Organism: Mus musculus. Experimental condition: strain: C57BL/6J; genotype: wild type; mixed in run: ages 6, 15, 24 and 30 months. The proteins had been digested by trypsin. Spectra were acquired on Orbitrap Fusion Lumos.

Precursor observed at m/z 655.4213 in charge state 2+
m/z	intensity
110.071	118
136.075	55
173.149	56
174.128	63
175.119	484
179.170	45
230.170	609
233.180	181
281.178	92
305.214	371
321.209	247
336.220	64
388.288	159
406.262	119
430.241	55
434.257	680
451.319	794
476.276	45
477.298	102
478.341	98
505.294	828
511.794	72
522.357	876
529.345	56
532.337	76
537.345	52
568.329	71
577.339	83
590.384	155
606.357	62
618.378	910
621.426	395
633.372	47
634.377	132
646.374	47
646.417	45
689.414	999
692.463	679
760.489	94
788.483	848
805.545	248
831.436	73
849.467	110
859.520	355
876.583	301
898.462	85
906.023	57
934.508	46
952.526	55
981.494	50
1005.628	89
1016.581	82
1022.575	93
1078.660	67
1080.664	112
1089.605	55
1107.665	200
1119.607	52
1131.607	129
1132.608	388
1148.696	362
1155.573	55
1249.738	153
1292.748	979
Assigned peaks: y1 +K[+304.2071] = 451.319; y2 +A = 522.357; y3 +V = 621.426; y4 +A = 692.463; y5 +I = 805.545; y6 +A = 876.583; b1 +[+304.2071]-E = 434.257; b2 +A = 505.294; b3 +I = 618.378; b4 +A = 689.414; b5 +V = 788.483; b6 +A = 859.520; a1 = 406.262; a2 = 477.298; a3 = 590.384; a5 = 760.489; prec-H2O²⁺ = 646.417; cleaved tag = 305.214
Plausible peptides: {"[+304.2071]-EAIAVAK[+304.2071]": "99%"}
Intensity explained: 58%; Organism: Mus musculus; Measured neutral mass: 1308.828 Da; Order not shown by the fragments: none